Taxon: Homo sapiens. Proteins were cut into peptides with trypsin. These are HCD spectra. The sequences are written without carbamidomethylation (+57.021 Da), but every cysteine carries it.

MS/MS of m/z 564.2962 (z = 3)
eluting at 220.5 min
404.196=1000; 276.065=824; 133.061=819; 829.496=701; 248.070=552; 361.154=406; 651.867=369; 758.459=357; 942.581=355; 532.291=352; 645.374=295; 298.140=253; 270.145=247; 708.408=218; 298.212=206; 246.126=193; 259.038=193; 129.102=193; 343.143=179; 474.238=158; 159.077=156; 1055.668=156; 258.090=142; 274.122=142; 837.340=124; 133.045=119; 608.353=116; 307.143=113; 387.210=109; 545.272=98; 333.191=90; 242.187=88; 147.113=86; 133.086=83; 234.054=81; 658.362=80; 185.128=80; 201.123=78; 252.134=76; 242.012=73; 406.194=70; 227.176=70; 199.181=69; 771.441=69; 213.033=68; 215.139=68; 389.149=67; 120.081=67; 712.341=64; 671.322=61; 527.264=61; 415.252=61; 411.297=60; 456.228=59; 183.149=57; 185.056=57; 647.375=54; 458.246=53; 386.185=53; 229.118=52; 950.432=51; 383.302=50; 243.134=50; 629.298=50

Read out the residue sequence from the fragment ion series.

A neutral mass of 1689.867 Da follows from the precursor at m/z 564.2962 with charge 3+.

y-ion series, C-terminus onward, starting at 19.018 (water plus a proton):
y1 147.113: +128.095 = K
y2 307.143: +160.030 = C(+57.02)
y3 404.196: +97.053 = P
y4 532.291: +128.095 = K
y5 645.374: +113.083 = L/I
y6 758.459: +113.085 = L/I
y7 829.496: +71.037 = A
y8 942.581: +113.085 = L/I
y9 1055.668: +113.087 = L/I
Mass difference, last y ion to MH+: 635.21 = a gap, not read here

Series: b; read from: N-terminus; start: a proton (1.007):
b2 276.065: +275.058 = perhaps C(+57.02) + D (order unknown)
b3 389.149: +113.084 = L/I

From b 389.149, y 1055.668 and the neutral mass: 247.06 = perhaps C(+57.02) + S (order unknown)

Together the steps give <275.058>L<247.06>LLALLKPCK, with each open stretch written as its mass. I and L are not distinguished.

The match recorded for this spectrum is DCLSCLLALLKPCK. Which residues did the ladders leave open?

DC[+57.0215] accounts for the 275.058 gap (calc. 275.058).
SC[+57.0215] accounts for the 247.06 gap (calc. 247.063).
Its calculated mass is 1689.862 Da, and the precursor gives 1689.867.

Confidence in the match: 99%
Peak assignments: y1 at 147.113, y2 at 307.143, y3 at 404.196, y4 at 532.291, y5 at 645.374, y6 at 758.459, y7 at 829.496, y7^2+ at 415.252, y8 at 942.581, y9 at 1055.668, y10^2+ at 608.353, y11^2+ at 651.867, y12^2+ at 708.408, b2 at 276.065, b3 at 389.149, y1-18 at 129.102, y3-18 at 386.185, a2 at 248.070, a3 at 361.154, internal-LA at 185.128, internal-LL-28 at 199.181, internal-LS at 201.123, internal-LL at 227.176, internal-LK at 242.187, internal-CL-28 at 246.126, internal-PC at 258.090, internal-CL at 274.122, internal-LLA at 298.212, internal-LLAL at 411.297, internal-CLLA at 458.246, internal-LSCL at 474.238, imm(C(cam)) at 133.045